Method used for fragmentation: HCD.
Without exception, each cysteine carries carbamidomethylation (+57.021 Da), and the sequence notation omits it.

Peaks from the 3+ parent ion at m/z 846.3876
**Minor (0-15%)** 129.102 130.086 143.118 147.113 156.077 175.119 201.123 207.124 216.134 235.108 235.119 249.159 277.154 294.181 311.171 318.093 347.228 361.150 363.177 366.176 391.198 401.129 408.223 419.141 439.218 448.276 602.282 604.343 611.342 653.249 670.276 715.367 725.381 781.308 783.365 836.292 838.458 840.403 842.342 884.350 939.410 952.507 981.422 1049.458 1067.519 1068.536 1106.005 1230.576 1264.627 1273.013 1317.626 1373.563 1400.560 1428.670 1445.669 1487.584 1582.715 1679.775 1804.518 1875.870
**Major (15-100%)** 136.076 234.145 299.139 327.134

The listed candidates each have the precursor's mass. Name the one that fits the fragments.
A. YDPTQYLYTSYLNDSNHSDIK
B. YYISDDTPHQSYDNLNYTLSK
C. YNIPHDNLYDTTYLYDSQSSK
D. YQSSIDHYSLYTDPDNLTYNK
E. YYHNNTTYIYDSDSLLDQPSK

B fits best. Ion matches (b and y): 1 for A, 17 for B, 3 for C, 1 for D and 4 for E.

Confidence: firm, 99%
Interpreted peaks: y1-18 (129.10), y1-17 (130.09), immonium Y (136.08), y1 (147.11), IS internal (201.12), PH-28 internal (207.12), y2-18 (216.13), y2 (234.15), PH internal (235.12), YI-28 internal (249.16), YI internal (277.15), a2 (299.14), SDD internal (318.09), b2 (327.13), y3 (347.23), PHQ internal (363.18), LNY internal (391.20), SDDT internal (419.14), y4 (448.28), y5 (611.34), y6 (725.38), y13-17^2+ (783.37), y7 (838.46), y14^2+ (840.40), y8 (952.51), y18^2+ (1049.46), y9 (1067.52), y19^2+ (1106.01), y10 (1230.58), y11 (1317.63), y12-17 (1428.67), y12 (1445.67), y14 (1679.78)